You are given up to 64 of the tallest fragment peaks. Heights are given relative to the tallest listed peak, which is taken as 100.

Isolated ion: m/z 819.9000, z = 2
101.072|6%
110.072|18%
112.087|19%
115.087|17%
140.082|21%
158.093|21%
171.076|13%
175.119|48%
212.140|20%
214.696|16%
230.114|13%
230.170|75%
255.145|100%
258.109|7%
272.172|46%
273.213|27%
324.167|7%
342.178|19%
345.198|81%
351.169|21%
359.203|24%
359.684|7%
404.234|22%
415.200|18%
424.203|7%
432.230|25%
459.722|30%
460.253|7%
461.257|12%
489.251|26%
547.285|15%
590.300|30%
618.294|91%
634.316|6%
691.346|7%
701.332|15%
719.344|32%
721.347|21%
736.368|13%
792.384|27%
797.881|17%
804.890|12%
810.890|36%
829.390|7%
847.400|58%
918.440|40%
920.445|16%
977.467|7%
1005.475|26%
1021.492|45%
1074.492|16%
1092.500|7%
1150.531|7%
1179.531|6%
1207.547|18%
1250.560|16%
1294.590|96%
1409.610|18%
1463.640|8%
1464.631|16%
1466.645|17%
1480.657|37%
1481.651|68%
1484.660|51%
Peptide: (+229.16)-DSGETQASSSTSPR
Estimated confidence: probable, 90%
Lower-ranked matches: -
Modified residues: a TMT 6/10/11-plex tag on the N-terminus
Formula: C61[13C]4H108N19[15N]O29
Error: +9.7 ppm
Backbone bonds with an ion: 13 of 13
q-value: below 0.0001
From protein: Non-homologous end-joining factor 1 (Nhej1, Q3KNJ2)
Position in protein: 234-247
Protein's organism: Mus musculus
Stretches of unproven order: none
Peak labels: {"175.119": "y1", "272.172": "y2", "359.203": "y3", "460.253": "y4", "547.285": "y5", "634.316": "y6", "721.347": "y7", "792.384": "y8", "920.445": "y9", "1021.492": "y10", "1150.531": "y11", "1207.547": "y12", "1294.590": "y13", "345.198": "b1", "432.230": "b2", "489.251": "b3", "618.294": "b4", "719.344": "b5", "847.400": "b6", "918.440": "b7", "1005.475": "b8", "1092.500": "b9", "1179.531": "b10", "158.093": "y1-NH3", "255.145": "y2-NH3", "342.178": "y3-NH3", "701.332": "b5-H2O", "829.390": "b6-H2O", "1074.492": "b9-H2O", "404.234": "a2", "461.257": "a3", "590.300": "a4", "691.346": "a5", "810.890": "precursor-H2O^2", "230.114": "internal TQ", "101.072": "imm Q", "112.087": "imm R-NH3", "230.170": "cleaved tag"}

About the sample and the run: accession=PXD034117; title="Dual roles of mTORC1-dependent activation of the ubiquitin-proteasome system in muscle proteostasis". The origin of the sample is Mus musculus. Experimental condition: material: skeletal muscle. The proteins underwent trypsin digestion. MS instrument: Q Exactive HF.